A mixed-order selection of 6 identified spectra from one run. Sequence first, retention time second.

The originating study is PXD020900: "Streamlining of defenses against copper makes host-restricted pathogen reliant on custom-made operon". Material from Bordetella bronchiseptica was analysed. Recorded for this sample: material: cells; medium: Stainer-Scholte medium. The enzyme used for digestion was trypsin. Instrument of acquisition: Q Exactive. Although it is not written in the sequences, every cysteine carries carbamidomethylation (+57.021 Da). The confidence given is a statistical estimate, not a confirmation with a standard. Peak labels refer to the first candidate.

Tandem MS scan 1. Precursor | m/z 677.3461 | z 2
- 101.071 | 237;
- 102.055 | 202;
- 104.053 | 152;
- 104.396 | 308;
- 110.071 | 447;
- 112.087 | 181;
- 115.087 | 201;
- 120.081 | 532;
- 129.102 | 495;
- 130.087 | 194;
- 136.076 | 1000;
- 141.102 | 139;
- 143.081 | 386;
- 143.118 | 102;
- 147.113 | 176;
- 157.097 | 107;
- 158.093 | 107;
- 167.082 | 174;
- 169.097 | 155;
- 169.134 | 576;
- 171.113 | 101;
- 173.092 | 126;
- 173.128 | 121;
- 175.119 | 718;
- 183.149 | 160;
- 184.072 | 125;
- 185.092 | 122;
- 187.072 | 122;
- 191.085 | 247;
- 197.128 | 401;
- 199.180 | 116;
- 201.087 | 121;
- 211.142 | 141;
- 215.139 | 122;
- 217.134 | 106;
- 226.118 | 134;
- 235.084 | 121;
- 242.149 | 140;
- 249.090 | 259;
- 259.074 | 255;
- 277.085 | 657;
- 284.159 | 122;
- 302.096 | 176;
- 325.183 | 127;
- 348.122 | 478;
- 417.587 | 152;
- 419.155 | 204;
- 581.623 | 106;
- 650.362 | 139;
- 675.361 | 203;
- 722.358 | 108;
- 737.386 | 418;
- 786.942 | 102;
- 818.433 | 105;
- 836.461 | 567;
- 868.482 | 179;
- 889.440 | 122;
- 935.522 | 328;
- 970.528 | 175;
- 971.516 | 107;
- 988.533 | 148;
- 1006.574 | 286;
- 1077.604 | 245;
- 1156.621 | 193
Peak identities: y1 +R at 175.119 | y6 at 650.362 | y7 +S at 737.386 | y8 +V at 836.461 | y9 +V at 935.522 | y10 +A at 1006.574 | y11 +A at 1077.604 | b2 +M[Oxidation]E at 277.085 | b3 +A at 348.122 | b4 +A at 419.155 | y1-17 at 158.093 | b2-18 at 259.074 | a2 at 249.090 | internal-AAV at 242.149 | imm E at 102.055 | imm M at 104.053 | imm R-17 at 112.087 | imm F at 120.081
Proposed sequence: M[Oxidation]EAAVVSGIAFSR (99%)
Recorded at 143.9 min

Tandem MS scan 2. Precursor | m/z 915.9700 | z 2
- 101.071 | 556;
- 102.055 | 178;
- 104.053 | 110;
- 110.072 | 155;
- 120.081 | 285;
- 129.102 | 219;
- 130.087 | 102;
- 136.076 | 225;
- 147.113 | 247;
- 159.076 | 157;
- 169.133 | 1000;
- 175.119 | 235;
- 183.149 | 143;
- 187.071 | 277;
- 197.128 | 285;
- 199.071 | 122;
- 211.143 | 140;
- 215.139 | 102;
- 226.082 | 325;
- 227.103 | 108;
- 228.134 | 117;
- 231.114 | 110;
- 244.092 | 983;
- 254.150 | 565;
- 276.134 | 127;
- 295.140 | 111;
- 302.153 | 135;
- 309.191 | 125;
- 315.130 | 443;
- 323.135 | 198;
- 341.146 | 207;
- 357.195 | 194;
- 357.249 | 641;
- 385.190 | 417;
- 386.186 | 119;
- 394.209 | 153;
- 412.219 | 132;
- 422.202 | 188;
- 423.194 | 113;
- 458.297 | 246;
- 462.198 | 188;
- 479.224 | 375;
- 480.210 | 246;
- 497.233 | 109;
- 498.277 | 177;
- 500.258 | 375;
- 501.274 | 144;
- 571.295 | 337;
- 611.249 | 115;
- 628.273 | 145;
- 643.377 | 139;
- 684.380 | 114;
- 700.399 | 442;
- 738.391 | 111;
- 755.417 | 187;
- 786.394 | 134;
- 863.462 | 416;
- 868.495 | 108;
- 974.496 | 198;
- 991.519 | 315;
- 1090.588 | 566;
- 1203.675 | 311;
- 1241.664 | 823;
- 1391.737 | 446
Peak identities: y1 +K at 147.113 | y3 +PL at 357.249 | y4 +T at 458.297 | y6 +GQ at 643.377 | y7 +G at 700.399 | y8 +Y at 863.462 | y9 +Q at 991.519 | y10 +V at 1090.588 | y11 +I at 1203.675 | y13 +GM at 1391.737 | b2 +EN at 244.092 | b3 +P at 341.146 | b5 +VG at 497.233 | b6 +M at 628.273 | y1-18 at 129.102 | y1-17 at 130.087 | y9-17 at 974.496 | b2-18 at 226.082 | b3-18 at 323.135 | b4-18 at 422.202 | b5-18 at 479.224 | b5-17 at 480.210 | b6-17 at 611.249 | a1 at 102.055 | internal-PV-28 at 169.133 | internal-PL-28 at 183.149 | internal-PV at 197.128 | internal-PL at 211.143 | internal-VQ at 228.134 | internal-PVG at 254.150 | internal-GMI at 302.153 | internal-PVGM at 385.190 | internal-PVGMI at 498.277 | imm Q at 101.071 | imm M at 104.053 | imm Y at 136.076
Proposed sequence: ENPVGMIVQYGGQTPLK (99%)
Recorded at 186.3 min

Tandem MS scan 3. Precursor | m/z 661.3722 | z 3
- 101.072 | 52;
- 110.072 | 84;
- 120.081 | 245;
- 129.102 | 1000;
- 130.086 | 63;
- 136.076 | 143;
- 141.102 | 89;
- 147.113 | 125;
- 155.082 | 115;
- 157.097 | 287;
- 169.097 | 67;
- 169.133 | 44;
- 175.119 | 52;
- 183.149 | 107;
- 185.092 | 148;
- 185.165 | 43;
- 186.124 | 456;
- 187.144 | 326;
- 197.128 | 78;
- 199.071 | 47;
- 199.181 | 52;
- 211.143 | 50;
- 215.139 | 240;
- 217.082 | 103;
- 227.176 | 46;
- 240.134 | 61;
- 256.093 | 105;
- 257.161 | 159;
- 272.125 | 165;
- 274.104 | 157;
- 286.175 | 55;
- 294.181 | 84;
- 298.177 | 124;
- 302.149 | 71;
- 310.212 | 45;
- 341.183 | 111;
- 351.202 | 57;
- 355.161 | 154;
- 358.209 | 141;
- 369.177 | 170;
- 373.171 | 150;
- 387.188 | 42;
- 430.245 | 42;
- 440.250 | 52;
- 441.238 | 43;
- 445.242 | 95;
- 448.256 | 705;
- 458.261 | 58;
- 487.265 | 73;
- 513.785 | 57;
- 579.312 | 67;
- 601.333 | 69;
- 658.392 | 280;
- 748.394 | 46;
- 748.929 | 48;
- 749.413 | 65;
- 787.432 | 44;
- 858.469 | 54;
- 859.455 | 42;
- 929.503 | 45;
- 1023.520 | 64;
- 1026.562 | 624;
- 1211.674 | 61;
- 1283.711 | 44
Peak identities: y1 +K at 147.113 | y2 +F at 294.181 | y3 +G at 351.202 | y4 +P at 448.256 | y6 +PL at 658.392 | y7 +E at 787.432 | y8 +A at 858.469 | y9 +A at 929.503 | y10 +P at 1026.562 | y10^2+ at 513.785 | y12 +GK at 1211.674 | y15^2+ +TLA at 748.929 | b2 +VG at 157.097 | b3 +D at 272.125 | b4 +T at 373.171 | y1-17 at 130.086 | y4-18 at 430.245 | b4-18 at 355.161 | a2 at 129.102 | internal-PA-28 at 141.102 | internal-PG at 155.082 | internal-PA at 169.097 | internal-PL-28 at 183.149 | internal-GK at 186.124 | internal-TI-28 at 187.144 | internal-TI-18 at 197.128 | internal-DT-18 at 199.071 | internal-PL at 211.143 | internal-TI at 215.139 | internal-DT at 217.082 | internal-PAA at 240.134 | internal-GDT-18 at 256.093 | internal-AGK at 257.161 | internal-GDT at 274.104 | internal-TLA at 286.175 | internal-PGF at 302.149 | internal-PAAE at 369.177 | internal-GDTI at 387.188 | internal-PAAEPL at 579.312 | imm F at 120.081
Proposed sequence: VGDTITLAGKPAAEPLPGFK (99%)
Recorded at 167.0 min

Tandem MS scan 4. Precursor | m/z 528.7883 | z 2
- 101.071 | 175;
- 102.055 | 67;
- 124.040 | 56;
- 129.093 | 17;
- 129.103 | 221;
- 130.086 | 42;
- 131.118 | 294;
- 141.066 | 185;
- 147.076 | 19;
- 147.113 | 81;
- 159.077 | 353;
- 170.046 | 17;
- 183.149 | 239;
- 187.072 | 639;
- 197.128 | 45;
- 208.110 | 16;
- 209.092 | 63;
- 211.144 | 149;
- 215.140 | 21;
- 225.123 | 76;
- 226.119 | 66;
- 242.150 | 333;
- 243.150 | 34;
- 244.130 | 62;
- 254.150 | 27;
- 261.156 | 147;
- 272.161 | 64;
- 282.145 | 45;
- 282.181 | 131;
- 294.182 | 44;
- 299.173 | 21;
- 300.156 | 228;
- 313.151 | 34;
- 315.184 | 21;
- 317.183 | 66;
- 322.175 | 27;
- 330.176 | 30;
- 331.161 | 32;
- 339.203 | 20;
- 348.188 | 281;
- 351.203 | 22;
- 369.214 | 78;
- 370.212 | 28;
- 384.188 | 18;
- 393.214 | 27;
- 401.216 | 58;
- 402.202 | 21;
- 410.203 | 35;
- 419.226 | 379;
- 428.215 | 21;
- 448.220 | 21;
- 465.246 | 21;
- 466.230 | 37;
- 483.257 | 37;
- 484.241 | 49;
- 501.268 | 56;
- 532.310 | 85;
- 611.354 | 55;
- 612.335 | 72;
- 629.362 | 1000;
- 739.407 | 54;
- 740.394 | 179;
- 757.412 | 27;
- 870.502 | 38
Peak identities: y1 +K at 147.113 | y2 +N at 261.156 | y3 +S at 348.188 | y4 +A at 419.226 | y5 +I at 532.310 | y6 +P at 629.362 | y6^2+ at 315.184 | y8 +LQ at 870.502 | b2 +GE at 187.072 | b3 +L at 300.156 | b4 +Q at 428.215 | y1-18 at 129.103 | y1-17 at 130.086 | y2-17 at 244.130 | y3-18 at 330.176 | y3-17 at 331.161 | y4-18 at 401.216 | y4-17 at 402.202 | y6-18 at 611.354 | y6-17 at 612.335 | y7-18 at 739.407 | y7-17 at 740.394 | y7-18^2+ at 370.212 | b3-18 at 282.145 | b4-18 at 410.203 | a2 at 159.077 | a3 at 272.161 | internal-PI-28 at 183.149 | internal-PI at 211.144 | internal-QP at 226.119 | internal-LQ at 242.150 | internal-PIA at 282.181 | internal-LQP at 339.203 | internal-PIAS at 369.214 | internal-PIASN at 483.257 | imm Q at 101.071 | imm E at 102.055
Proposed sequence: GELQPIASNK (99%)
Recorded at 59.9 min

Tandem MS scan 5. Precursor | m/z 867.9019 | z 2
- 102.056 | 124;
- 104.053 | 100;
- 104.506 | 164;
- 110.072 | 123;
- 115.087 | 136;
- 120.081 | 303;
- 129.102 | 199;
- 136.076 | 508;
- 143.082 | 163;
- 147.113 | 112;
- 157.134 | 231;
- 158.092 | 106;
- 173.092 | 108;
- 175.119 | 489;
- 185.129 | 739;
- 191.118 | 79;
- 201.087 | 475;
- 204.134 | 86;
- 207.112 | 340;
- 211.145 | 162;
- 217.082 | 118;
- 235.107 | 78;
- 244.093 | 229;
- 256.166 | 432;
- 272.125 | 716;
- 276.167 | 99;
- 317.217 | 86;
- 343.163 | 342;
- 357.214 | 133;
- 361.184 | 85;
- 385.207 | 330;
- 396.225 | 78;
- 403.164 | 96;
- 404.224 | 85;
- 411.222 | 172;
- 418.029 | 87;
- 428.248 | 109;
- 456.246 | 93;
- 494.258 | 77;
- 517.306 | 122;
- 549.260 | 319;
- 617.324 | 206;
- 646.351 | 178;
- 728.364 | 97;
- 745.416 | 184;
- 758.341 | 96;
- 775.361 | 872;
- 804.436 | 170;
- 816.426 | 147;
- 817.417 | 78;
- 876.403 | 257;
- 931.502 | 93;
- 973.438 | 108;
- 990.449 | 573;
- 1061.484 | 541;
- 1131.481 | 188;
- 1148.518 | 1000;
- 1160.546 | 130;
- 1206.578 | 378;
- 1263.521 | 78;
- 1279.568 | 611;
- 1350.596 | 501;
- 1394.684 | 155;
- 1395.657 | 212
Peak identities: y1 +R at 175.119 | y3 +GE at 361.184 | y5 +ST at 549.260 | y7 +PE at 775.361 | y8 +T at 876.403 | y9 +N at 990.449 | y10 +A at 1061.484 | y11 +S at 1148.518 | y12 +M at 1279.568 | y13 +A at 1350.596 | b2 +LA at 185.129 | b3 +A at 256.166 | b4 +E at 385.207 | b5 +A at 456.246 | y1-17 at 158.092 | y11-17 at 1131.481 | a2 at 157.134 | a4 at 357.214 | a5 at 428.248 | internal-AA-28 at 115.087 | internal-AA at 143.082 | internal-AE-28 at 173.092 | internal-AE at 201.087 | internal-ES at 217.082 | internal-AAE at 272.125 | internal-AAEA at 343.163 | internal-AEAM at 403.164 | imm E at 102.056 | imm M at 104.053
Proposed sequence: LAAEAMSANTPESTGER (99%)
Recorded at 90.0 min

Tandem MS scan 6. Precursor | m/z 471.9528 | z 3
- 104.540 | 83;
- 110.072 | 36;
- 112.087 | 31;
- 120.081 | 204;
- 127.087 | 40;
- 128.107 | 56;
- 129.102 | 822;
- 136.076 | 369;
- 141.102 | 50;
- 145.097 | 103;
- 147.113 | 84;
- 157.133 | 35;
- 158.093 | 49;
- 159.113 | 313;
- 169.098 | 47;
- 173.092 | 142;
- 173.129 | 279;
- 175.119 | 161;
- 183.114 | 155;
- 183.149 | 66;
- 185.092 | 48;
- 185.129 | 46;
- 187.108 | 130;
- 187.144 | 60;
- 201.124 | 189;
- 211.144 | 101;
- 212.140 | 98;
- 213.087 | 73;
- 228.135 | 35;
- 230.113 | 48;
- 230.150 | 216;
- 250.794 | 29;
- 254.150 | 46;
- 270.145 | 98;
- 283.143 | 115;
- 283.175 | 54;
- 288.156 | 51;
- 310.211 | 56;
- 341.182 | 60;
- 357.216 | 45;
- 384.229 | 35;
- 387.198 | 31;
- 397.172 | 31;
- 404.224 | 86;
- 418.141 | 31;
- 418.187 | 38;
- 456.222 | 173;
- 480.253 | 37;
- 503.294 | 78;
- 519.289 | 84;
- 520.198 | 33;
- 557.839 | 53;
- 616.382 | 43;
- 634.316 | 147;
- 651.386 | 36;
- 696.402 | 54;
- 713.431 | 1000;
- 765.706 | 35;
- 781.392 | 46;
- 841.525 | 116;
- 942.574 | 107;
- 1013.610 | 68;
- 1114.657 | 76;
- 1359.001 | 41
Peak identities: y1 +R at 175.119 | y3 +TQ at 404.224 | y4 +V at 503.294 | y5 +L at 616.382 | y6 +P at 713.431 | y6^2+ at 357.216 | y7 +K at 841.525 | y8 +T at 942.574 | y9 +A at 1013.610 | y10 +T at 1114.657 | b2 +IS at 201.124 | y1-17 at 158.093 | y3-17 at 387.198 | y6-17 at 696.402 | b2-18 at 183.114 | a2 at 173.129 | internal-SVT-18 at 270.145 | internal-SVT at 288.156 | internal-PLV at 310.211 | imm R-17 at 112.087
Proposed sequence: ISVTATKPLVTQR (99%)
Recorded at 87.2 min